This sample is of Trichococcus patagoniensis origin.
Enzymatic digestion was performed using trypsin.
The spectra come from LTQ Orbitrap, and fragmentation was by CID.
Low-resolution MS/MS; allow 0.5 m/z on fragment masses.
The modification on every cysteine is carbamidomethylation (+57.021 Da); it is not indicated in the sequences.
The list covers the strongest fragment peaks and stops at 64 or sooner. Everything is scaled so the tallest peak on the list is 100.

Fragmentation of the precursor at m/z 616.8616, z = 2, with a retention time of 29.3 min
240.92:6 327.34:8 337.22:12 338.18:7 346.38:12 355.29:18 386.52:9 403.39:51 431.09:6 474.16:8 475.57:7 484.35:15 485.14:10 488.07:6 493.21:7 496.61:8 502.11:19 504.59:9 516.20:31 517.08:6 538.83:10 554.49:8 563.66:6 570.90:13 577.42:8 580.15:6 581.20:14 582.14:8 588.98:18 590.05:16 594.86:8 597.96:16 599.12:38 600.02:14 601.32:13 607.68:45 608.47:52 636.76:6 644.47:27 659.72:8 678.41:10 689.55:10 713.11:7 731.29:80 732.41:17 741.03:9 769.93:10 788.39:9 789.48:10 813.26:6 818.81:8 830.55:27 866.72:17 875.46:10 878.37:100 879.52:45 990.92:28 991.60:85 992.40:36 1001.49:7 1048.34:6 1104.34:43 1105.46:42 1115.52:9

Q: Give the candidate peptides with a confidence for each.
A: {"KLLFSQLGNGR": "99%"}

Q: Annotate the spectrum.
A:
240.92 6 ?
327.34 8 a3
337.22 12 b3-H2O
338.18 7 ?
346.38 12 ?
355.29 18 b3
386.52 9 ?
403.39 51 y4
431.09 6 ?
474.16 8 a4
475.57 7 ?
484.35 15 b4-H2O
485.14 10 ?
488.07 6 ?
493.21 7 ?
496.61 8 ?
502.11 19 b4
504.59 9 ?
516.20 31 y5
517.08 6 y5 13C
538.83 10 ?
554.49 8 ?
563.66 6 ?
570.90 13 ?
577.42 8 ?
580.15 6 ?
581.20 14 ?
582.14 8 ?
588.98 18 ?
590.05 16 ?
594.86 8 ?
597.96 16 ?
599.12 38 ?
600.02 14 ?
601.32 13 ?
607.68 45 prec-H2O 2+
608.47 52 ?
636.76 6 ?
644.47 27 y6
659.72 8 ?
678.41 10 ?
689.55 10 ?
713.11 7 ?
731.29 80 y7
732.41 17 y7 13C
741.03 9 ?
769.93 10 ?
788.39 9 ?
789.48 10 ?
813.26 6 ?
818.81 8 ?
830.55 27 b7
866.72 17 ?
875.46 10 ?
878.37 100 y8
879.52 45 y8 13C
990.92 28 ?
991.60 85 y9
992.40 36 ?
1001.49 7 b9
1048.34 6 ?
1104.34 43 y10
1105.46 42 ?
1115.52 9 ?

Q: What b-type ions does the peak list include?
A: b3, b4, b7 and b9.